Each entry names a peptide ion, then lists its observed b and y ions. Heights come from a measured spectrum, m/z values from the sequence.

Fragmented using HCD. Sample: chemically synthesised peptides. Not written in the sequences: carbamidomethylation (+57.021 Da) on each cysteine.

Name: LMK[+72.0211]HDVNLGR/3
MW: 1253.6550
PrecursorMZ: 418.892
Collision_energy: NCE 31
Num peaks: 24
175.119 332 y1
230.137 26 y4++
232.140 483 y2
245.132 180 b2
291.657 124 b4++
337.185 28 y6++
345.224 462 y3
349.171 329 b5++
398.705 70 b6++
405.714 951 y7++
445.248 75 b3
455.726 56 b7++
459.267 999 y4
505.773 979 y8++
512.268 14 b8++
558.336 373 y5
571.293 802 y9++
582.307 45 b4
673.363 828 y6
697.334 238 b5
796.402 150 b6
810.422 593 y7
910.445 46 b7
1010.538 19 y8

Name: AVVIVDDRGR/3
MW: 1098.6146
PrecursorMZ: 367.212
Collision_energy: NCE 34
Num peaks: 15
171.113 438 b2
175.119 473 y1
194.624 540 y3++
232.140 267 y2
252.138 999 y4++
270.181 50 b3
309.651 145 y5++
359.186 315 y6++
388.242 122 y3
415.728 558 y7++
465.262 547 y8++
503.268 49 y4
514.796 43 y9++
618.295 72 y5
717.364 71 y6

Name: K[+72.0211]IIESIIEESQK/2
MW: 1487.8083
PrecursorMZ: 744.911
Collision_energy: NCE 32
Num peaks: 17
147.113 125 y1
275.171 65 y2
314.207 880 b2
362.203 183 y3
427.292 252 b3
491.246 180 y4
556.334 92 b4
620.289 240 y5
643.366 48 b5
733.373 277 y6
756.450 19 b6
846.457 135 y7
933.489 408 y8
1062.531 487 y9
1175.615 999 y10
1214.651 6 b10
1288.699 49 y11

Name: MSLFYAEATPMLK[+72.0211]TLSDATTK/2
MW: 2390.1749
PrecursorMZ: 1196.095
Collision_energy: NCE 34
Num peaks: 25
147.113 70 y1
219.080 134 b2
248.160 65 y2
332.164 312 b3
349.208 85 y3
420.245 172 y4
479.232 82 b4
535.272 122 y5
622.304 329 y6
689.368 28 y12++
713.333 18 b6
735.388 217 y7
836.436 377 y8
913.412 20 b8
1030.516 26 y18++
1036.552 257 y9
1130.574 30 y20++
1149.636 166 y10
1280.677 46 y11
1377.729 999 y12
1478.777 288 y13
1549.814 232 y14
1678.857 160 y15
1749.894 132 y16
1912.957 23 y17

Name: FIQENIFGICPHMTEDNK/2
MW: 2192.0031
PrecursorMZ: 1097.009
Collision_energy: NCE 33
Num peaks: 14
147.113 225 y1
261.156 999 y2
261.160 999 b2
389.218 563 b3
518.261 277 b4
606.273 417 y5
632.304 569 b5
737.313 319 y6
745.388 402 b6
874.372 377 y7
971.425 999 y8
1131.456 488 y9
1301.561 515 y11
1448.630 518 y12

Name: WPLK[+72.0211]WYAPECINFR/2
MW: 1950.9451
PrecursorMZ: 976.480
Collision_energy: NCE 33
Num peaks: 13
175.119 476 y1
284.139 467 b2
322.187 114 y2
397.223 999 b3
436.230 167 y3
549.314 90 y4
597.340 872 b4
622.311 51 b9++
783.419 171 b5
834.914 67 y12++
946.482 146 b6
1017.519 98 b7
1169.541 45 y9

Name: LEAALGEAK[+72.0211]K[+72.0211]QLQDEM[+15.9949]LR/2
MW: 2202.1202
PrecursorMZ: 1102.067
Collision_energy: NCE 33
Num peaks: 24
175.119 307 y1
243.134 893 b2
288.203 150 y2
314.171 999 b3
385.208 680 b4
435.238 115 y3
498.292 101 b5
555.314 84 b6
564.281 327 y4
679.308 349 y5
684.356 118 b7
755.393 100 b8
807.367 396 y6
920.451 448 y7
955.509 75 b9
1048.509 532 y8
1155.626 48 b10
1248.625 574 y9
1396.768 44 b12
1448.741 305 y10
1519.778 319 y11
1648.821 100 y12
1705.843 352 y13
1818.927 49 y14

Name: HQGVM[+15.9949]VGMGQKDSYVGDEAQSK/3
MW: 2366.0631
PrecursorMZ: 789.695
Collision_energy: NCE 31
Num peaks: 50
147.113 244 y1
234.145 646 y2
266.125 999 b2
285.129 88 b5++
323.146 110 b3
334.663 31 b6++
362.203 211 y3
363.174 60 b7++
422.215 416 b4
433.241 274 y4
457.205 143 b9++
542.251 8 y10++
562.283 451 y5
569.250 171 b5
642.795 155 b12++
663.812 201 y12++
668.318 250 b6
677.310 105 y6
686.311 165 b13++
725.340 111 b7
727.842 46 y13++
734.332 908 y7
756.352 75 y14++
767.842 66 b14++
817.377 37 b15++
821.872 25 y15++
833.400 670 y8
845.887 13 b16++
850.383 204 y16++
856.380 173 b8
899.917 90 y17++
903.401 48 b17++
913.402 167 b9
967.922 6 b18++
973.435 83 y18++
996.463 172 y9
1022.969 11 y19++
1041.460 384 b10
1051.480 362 y20++
1083.495 441 y10
1110.986 15 b21++
1115.509 55 y21++
1169.555 15 b11
1198.522 580 y11
1284.582 4 b12
1326.617 94 y12
1454.676 7 y13
1511.697 54 y14
1699.759 46 y16
1798.828 7 y17

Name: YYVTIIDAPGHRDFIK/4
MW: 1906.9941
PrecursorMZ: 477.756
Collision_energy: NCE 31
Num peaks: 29
147.113 643 y1
204.136 60 y3++
260.197 222 y2
323.847 120 y8+++
327.134 678 b2
347.526 16 y9+++
407.265 199 y3
408.230 52 y6++
423.563 55 y11+++
426.202 196 b3
436.741 36 y7++
461.258 186 y12+++
462.910 3 b12+++
485.267 929 y8++
520.785 747 y9++
527.250 281 b4
578.299 999 y10++
634.841 403 y11++
640.334 65 b5
678.393 33 y5
691.383 79 y12++
741.907 41 y13++
815.452 20 y6
868.445 23 b7
872.474 110 y7
939.482 6 b8
969.526 167 y8
1040.564 10 y9
1155.591 38 y10